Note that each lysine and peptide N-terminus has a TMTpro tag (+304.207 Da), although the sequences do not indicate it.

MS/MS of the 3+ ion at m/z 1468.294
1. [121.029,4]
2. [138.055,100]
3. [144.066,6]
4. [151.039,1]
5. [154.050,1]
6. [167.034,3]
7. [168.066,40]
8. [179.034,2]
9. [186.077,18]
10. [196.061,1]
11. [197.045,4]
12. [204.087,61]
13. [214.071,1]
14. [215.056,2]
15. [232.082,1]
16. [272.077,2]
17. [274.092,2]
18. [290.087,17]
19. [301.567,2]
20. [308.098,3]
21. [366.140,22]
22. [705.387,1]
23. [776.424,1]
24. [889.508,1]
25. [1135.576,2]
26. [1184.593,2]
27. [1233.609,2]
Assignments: -
Leading candidate: no confident match

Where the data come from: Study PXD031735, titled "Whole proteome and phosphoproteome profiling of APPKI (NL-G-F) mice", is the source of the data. Taxonomy: Mus musculus. The sample: material: brain. The digestion used trypsin. For these measurements the instrument was Q Exactive HF and fragmentation was done by HCD.